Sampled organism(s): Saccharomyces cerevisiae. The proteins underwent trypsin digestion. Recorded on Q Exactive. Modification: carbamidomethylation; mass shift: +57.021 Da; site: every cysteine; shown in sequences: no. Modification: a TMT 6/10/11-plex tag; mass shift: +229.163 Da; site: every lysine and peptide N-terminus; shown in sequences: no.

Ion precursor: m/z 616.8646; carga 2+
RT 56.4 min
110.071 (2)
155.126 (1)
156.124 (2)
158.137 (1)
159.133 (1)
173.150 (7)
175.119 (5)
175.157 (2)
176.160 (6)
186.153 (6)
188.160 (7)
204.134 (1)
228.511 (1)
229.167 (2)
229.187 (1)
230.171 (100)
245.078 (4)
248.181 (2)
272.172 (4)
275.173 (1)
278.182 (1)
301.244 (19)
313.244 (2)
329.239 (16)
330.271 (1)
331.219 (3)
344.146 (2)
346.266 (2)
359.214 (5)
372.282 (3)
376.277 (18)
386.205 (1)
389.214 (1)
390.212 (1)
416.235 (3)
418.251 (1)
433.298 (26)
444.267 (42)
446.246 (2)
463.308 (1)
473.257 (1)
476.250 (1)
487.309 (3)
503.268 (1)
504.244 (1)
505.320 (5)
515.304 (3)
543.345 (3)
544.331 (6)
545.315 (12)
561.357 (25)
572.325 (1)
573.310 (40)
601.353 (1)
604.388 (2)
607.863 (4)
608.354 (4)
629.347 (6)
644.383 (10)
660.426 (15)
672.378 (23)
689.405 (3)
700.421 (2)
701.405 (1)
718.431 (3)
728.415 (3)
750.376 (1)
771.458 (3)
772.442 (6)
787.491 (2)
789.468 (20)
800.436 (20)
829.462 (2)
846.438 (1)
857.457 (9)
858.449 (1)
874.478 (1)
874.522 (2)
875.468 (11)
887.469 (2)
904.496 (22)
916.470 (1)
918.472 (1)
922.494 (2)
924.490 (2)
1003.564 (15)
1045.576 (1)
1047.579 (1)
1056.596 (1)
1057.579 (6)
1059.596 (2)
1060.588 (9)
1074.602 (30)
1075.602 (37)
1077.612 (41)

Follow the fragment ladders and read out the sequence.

The precursor m/z of 616.8646 at charge 2+ translates to a neutral mass of 1231.715 Da.

y series read C-terminus first; origin at water plus a proton (19.018):
y1 376.277: +357.259 = K(+229.16)
y2 433.298: +57.021 = G
y3 561.357: +128.059 = Q
y4 660.426: +99.069 = V
y5 789.468: +129.042 = E
y6 904.496: +115.028 = D
MH+ - last y ion: 328.23 = V with the terminal +229.16

From the N-terminus, the b series, with one proton (1.007) as its origin:
b1 329.239: +328.232 = V with the terminal +229.16
b2 444.267: +115.028 = D
b3 573.310: +129.043 = E
b4 672.378: +99.068 = V
b5 800.436: +128.058 = Q
b6 857.457: +57.021 = G
From the end of the b ladder to the whole peptide (MH+, less water): 357.25 = K(+229.16)

The match is the peptide VDEVQGK. Its calculated mass is 1231.718 Da.

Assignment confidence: 99%
Ions assigned:
y1: 376.277
y2: 433.298
y3: 561.357
y4: 660.426
y5: 789.468
y6: 904.496
b1: 329.239
b2: 444.267
b3: 573.310
b4: 672.378
b5: 800.436
b6: 857.457
y3-H2O: 543.345
y3-NH3: 544.331
y5-H2O: 771.458
y5-NH3: 772.442
y6-NH3: 887.469
a1: 301.244
a3: 545.315
a4: 644.383
a6: 829.462
precursor-H2O++: 607.863
precursor-NH3++: 608.354
internal-DE: 245.078
internal-DEV: 344.146
whole tag: 230.171